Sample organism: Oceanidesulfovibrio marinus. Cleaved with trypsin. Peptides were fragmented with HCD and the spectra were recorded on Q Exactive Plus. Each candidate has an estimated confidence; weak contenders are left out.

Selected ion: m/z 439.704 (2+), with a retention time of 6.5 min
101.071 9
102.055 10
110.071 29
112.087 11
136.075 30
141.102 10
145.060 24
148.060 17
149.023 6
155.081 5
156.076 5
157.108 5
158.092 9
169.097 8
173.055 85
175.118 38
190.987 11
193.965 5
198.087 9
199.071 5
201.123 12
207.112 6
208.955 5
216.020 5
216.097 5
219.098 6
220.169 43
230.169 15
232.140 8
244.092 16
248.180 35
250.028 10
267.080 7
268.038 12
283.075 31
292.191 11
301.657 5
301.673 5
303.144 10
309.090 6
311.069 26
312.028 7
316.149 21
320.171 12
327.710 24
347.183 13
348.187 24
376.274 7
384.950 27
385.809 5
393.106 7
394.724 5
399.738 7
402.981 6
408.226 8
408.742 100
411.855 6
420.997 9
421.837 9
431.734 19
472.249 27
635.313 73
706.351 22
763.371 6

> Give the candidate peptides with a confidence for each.
- DGAYRPAE [very high]

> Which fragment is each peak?
imm. E (102.06), imm. R-NH3 (112.09), imm. Y (136.08), a2+ (145.06), y1+ (148.06), b2+ (173.06), a3+ (216.10), y2+ (219.10), b3+ (244.09), y3+ (316.15), y4+ (472.25), y5+ (635.31), y6+ (706.35), y7+ (763.37)

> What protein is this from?
ABC transporter substrate-binding protein (E8L03_15205, A0ABX6NKN9), residues 382 to 389 (shared; other genes: 1).